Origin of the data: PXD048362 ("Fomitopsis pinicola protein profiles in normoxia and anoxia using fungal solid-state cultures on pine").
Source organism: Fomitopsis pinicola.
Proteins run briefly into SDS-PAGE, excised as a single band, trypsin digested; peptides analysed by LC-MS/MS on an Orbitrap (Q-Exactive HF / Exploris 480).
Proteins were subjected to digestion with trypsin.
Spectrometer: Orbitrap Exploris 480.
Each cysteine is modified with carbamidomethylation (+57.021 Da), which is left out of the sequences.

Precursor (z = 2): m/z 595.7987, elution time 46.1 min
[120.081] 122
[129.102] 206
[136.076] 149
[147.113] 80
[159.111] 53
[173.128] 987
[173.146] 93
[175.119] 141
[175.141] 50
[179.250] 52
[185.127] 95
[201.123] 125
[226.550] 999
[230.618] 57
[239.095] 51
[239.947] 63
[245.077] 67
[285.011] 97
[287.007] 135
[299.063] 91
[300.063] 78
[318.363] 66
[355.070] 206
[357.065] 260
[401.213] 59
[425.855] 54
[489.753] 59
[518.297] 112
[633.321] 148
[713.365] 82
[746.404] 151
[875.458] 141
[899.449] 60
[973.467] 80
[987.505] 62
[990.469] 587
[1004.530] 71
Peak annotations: 173.128: a2 | 175.119: y1 | 201.123: b2 | 518.297: y4 | 633.321: y5 | 746.404: y6 | 990.469: y8
First choice: TVDELDTLER 99%
Modifications: none; Molecular formula: C49H83N13O21; Monoisotopic mass: 1189.5826 Da; Precursor mass error: +0.2 ppm; Explained intensity: 38%; Protein match: Tr-type G domain-containing protein (FOMPIDRAFT_1052102, S8DYU7); Order not fixed by the main ion series: T1-V2, D3-E4, T7-E9